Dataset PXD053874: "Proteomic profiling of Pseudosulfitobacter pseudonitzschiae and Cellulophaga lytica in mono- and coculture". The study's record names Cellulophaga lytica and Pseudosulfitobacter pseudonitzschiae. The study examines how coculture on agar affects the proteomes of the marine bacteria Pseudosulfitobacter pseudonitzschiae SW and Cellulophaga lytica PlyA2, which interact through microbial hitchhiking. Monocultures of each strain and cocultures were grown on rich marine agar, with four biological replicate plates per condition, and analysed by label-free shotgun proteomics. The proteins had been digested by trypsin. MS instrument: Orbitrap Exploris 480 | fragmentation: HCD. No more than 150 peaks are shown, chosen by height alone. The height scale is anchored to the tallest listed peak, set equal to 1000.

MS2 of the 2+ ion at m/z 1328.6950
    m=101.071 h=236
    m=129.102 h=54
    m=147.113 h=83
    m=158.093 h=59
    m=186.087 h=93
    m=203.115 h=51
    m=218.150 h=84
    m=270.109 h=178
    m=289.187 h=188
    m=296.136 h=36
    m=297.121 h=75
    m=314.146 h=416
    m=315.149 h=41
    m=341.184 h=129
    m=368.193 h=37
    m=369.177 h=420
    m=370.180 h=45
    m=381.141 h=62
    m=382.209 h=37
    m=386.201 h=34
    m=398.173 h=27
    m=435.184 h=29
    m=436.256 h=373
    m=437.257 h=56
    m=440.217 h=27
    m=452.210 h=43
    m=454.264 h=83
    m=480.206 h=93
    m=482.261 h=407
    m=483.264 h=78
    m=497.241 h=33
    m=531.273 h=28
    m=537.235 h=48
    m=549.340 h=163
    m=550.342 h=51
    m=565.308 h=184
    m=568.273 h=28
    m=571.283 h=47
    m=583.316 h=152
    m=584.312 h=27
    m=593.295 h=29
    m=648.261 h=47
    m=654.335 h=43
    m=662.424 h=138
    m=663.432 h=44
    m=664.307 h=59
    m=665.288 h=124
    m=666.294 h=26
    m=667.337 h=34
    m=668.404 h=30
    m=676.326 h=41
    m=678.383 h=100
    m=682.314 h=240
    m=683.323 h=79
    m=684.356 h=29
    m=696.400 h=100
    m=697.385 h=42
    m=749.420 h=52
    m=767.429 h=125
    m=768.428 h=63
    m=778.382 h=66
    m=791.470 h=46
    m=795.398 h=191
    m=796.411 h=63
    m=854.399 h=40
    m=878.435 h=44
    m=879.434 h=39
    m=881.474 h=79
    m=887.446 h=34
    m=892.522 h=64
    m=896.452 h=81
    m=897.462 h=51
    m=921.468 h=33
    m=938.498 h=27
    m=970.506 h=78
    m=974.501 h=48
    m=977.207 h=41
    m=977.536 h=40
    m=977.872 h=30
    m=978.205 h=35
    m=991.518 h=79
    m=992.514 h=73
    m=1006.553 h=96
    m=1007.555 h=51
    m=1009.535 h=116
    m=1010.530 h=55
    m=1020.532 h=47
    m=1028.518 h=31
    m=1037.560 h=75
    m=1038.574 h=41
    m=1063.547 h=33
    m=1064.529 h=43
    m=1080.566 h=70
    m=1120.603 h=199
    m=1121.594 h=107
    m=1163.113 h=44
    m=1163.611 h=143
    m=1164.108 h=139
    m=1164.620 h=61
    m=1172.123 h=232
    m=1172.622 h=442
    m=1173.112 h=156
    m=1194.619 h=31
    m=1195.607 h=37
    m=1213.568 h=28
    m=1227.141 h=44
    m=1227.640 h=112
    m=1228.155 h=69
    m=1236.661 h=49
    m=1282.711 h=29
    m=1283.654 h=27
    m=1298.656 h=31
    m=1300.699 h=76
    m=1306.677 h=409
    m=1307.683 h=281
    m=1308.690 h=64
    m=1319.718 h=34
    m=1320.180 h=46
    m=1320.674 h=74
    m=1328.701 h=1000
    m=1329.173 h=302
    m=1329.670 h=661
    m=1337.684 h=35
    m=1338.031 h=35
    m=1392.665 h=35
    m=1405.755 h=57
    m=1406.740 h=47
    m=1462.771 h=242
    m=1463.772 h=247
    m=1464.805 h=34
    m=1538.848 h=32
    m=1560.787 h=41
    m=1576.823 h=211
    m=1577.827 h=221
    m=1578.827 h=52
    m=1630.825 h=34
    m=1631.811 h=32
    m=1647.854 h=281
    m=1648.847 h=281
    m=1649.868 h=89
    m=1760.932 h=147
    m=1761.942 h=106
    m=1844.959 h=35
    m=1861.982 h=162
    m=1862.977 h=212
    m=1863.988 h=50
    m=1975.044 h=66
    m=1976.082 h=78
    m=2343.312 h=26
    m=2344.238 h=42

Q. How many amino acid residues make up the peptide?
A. Residue count: 25.

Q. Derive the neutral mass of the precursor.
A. A neutral mass of 2655.375 Da follows from (m/z − 1.00728) × 2.

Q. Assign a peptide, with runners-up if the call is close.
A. {"NAQPGDVITLANGVWNNTELLFAAK": "very strong"}

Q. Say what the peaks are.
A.
1172.62 → y22 2+ isotope
369.18 → PGDV internal
314.15 → b3
1306.68 → y11
482.26 → PGDVI internal
436.26 → y4
1648.85 → y15 isotope
1307.68 → y11 isotope
1647.85 → y15
1463.77 → y13 isotope
1462.77 → y13
682.31 → b7
101.07 → imm Q
1172.12 → y22 2+
1577.83 → y14 isotope
1862.98 → y17 isotope
1576.82 → y14
1120.60 → y10
795.40 → b8
289.19 → y3
270.11 → PGD internal
549.34 → y5
1861.98 → y17
1760.93 → y16
1163.61 → y22-NH3 2+
1164.11 → y22-NH3 2+ isotope
662.42 → y6
665.29 → b7-NH3
1009.54 → b10
1227.64 → y23-NH3 2+
1761.94 → y16 isotope
1006.55 → y9
186.09 → b2
218.15 → y2
147.11 → y1
896.45 → b9
683.32 → b7 isotope
991.52 → b10-H2O
483.26 → PGDVI internal isotope
1037.56 → y19 2+
297.12 → b3-NH3
1320.67 → precursor-NH3 2+ isotope
992.51 → b10-H2O isotope
1080.57 → b11
1975.04 → y18
778.38 → b8-NH3
1308.69 → y11 2nd isotope
892.52 → y8
1164.62 → y22-NH3 2+ 2nd isotope
664.31 → b7-H2O
158.09 → a2
1405.76 → y12
437.26 → y4 isotope
1010.53 → b10 isotope
129.10 → y1-H2O
1578.83 → y14 2nd isotope
1007.56 → y9 isotope
897.46 → b9 isotope
550.34 → y5 isotope
1863.99 → y17 2nd isotope
1320.18 → precursor-NH3 2+
791.47 → y7
370.18 → PGDV internal isotope
878.44 → b9-H2O
663.43 → y6 isotope
1163.11 → y22-H2O 2+
1227.14 → y23-H2O 2+
315.15 → b3 isotope
879.43 → b9-H2O isotope
296.14 → b3-H2O
1844.96 → y17-NH3
1630.83 → y15-NH3
1063.55 → b11-NH3
1194.62 → b12
666.29 → b7-NH3 isotope

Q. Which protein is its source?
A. Poly(Beta-D-mannuronate) lyase (Celly_0294, F0RHM0, Cellulophaga lytica), residues 38 to 62.

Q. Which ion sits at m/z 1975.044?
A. You are looking at y18 at m/z 1975.044, which corresponds to the last 18 residues (ITLANGVWNNTELLFAAK), charge 1+.

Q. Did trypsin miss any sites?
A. No missed cleavages.

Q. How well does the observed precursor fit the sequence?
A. m/z (calc) = 1328.6901; error = +3.7 ppm.